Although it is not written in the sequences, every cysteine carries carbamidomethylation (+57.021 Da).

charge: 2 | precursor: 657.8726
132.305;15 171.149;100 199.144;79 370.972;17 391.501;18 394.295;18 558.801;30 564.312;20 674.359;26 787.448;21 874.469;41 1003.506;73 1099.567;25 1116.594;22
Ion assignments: 674.359 [y5], 787.448 [y6], 874.469 [y7], 1003.506 [y8], 1116.594 [y9], 558.801 [y9^2], 199.144 [b2], 1099.567 [y9-NH3], 171.149 [a2]
Match: VVIESLQDRQK
ID confidence: 0.99
Mods: none | Formula: C56H99N17O19 | Matched intensity: 83% | Measured neutral mass: 1313.731 Da | Order not fixed by the main ion series: Q7-K11

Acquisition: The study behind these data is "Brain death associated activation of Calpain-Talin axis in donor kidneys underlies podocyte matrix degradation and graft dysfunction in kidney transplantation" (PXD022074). Organism(s): Homo sapiens. Sample details: run type: fraction series; material: kidney cortex biopsy, pooled; fraction: gel slice 03. Proteolysis: trypsin. Data were collected on Q Exactive HF.